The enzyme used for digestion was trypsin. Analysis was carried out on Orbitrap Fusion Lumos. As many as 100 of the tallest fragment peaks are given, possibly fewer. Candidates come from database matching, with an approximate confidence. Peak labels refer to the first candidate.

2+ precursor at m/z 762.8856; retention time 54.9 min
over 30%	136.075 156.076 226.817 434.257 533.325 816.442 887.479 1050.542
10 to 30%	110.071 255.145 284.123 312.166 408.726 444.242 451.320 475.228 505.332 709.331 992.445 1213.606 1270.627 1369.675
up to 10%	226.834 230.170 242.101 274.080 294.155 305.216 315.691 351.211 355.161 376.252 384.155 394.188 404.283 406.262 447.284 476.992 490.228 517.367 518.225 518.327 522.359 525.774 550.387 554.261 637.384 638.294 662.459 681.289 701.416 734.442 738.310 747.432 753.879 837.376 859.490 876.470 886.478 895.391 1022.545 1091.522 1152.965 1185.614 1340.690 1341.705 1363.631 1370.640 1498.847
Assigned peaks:
mz,ion
156.076,y1+
255.145,y2+
312.166,y3+
475.228,y4+
638.294,y5+
709.331,y6+
895.391,y8+
992.445,y9+
1091.522,y10+
434.257,b1+
533.325,b2+
701.416,b4+
816.442,b5+
887.479,b6+
1050.542,b7+
1213.606,b8+
1270.627,b9+
294.155,y3-H2O+
406.262,a1+
505.332,a2+
1022.545,a7+
1185.614,a8+
753.879,precursor-H2O++
284.123,internal PAD
355.161,internal PADA
384.155,internal YYG
518.225,internal PADAY
681.289,internal PADAYY
110.071,Imm-H
136.075,Imm-Y
305.216,intact tag
Assignment: (tmtpro)-EVPADAYYGVH
ID confidence: high, 99%
Other contenders: -
Calculated monoisotopic mass: 1523.7581 Da
Bonds covered: 10 of 10
Residues whose order the peaks leave open: none